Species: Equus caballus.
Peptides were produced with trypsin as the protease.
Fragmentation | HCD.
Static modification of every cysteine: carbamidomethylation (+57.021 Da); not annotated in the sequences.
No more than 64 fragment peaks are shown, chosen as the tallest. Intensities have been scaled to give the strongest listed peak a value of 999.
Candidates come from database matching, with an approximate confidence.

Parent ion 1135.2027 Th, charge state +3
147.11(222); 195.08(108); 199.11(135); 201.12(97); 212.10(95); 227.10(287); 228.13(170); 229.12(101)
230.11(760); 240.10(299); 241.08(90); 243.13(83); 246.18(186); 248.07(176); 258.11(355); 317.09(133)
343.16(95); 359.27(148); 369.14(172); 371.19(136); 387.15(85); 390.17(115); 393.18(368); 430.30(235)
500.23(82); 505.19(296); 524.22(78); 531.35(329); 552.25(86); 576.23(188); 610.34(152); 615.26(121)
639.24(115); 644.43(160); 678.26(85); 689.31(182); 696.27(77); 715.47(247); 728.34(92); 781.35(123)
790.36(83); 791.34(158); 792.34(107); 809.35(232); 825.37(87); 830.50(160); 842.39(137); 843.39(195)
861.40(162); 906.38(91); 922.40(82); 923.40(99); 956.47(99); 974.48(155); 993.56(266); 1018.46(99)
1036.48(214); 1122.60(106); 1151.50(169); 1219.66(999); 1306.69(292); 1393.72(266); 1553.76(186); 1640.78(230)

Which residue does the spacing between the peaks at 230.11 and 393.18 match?
The step is 163.07; tyrosine (Y) has residue mass 163.06 and matches it.

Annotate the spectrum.
147.11 = y1, 246.18 = y2, 359.27 = y3, 430.30 = y4, 531.35 = y5, 644.43 = y6, 715.47 = y7, 830.50 = y8, 993.56 = y9, 1122.60 = y10, 1219.66 = y11, 1306.69 = y12, 1393.72 = y13, 1553.76 = y14, 1640.78 = y15, 230.11 = b2, 393.18 = b3, 524.22 = b4, 639.24 = b5, 809.35 = b7, 923.40 = b8, 1036.48 = b9, 1151.50 = b10, 212.10 = b2-H2O, 678.26 = b6-H2O, 791.34 = b7-H2O, 1018.46 = b9-H2O, 781.35 = a7, 199.11 = int PE-CO, 201.12 = int LS, 227.10 = int PE, 228.13 = int IN, 229.12 = int LD, 240.10 = int EQ-H2O, 243.13 = int IE, 248.07 = int SC, 258.11 = int EQ, 343.16 = int NLD, 369.14 = int EQE-H2O, 371.19 = int IEQ, 387.15 = int EQE, 390.17 = int PEY, 500.23 = int IEQE, 505.19 = int PEYD, 576.23 = int PEYDA, 689.31 = int PEYDAL

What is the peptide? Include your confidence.
TQYMDGINLDIEQELSCSSPEYDALTALVK
Match probability: 99%

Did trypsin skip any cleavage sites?
No missed cleavages.

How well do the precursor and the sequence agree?
The calculated m/z is 1135.2022, so the error is +0.5 ppm.

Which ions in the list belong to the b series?
b2, b3, b4, b5, b7, b8, b9 and b10.